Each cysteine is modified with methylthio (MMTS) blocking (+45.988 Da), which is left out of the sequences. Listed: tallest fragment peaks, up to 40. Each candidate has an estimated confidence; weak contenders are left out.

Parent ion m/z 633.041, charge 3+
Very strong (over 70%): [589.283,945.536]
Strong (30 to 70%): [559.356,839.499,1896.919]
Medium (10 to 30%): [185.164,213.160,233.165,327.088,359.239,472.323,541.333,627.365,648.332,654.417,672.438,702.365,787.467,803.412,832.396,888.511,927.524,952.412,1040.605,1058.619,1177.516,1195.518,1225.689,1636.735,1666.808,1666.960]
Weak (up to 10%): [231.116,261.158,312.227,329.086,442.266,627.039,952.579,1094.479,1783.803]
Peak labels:
mz,ion
359.239,y3
472.323,y4
559.356,y5
672.438,y6
787.467,y7
888.511,y8
945.536,y9
1058.619,y10
213.160,b2
312.227,b3
541.333,b6
654.417,b7
839.499,b9
952.579,b10
927.524,y9-H2O
1040.605,y10-H2O
1666.960,y17-H2O
185.164,a2
627.039,parent-H2O+++
627.365,parent-NH3+++
Putative IDs:
- VLVTGALGQIGTDLSLALR (very high)
Molecular formula: C84H149N23O26
Explained intensity: 54%
Bond coverage: 12 of 18
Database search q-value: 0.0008
From protein: L-threonine 3-dehydrogenase, mitochondrial (Tb06.5F5.290, Q583Q5)
Position in protein: 16-34
Organism: Trypanosoma brucei

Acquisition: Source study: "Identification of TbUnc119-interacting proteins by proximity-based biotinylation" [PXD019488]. Material from Trypanosoma brucei was analysed. Protein cleavage by trypsin. Note that the instrument was TripleTOF 5600.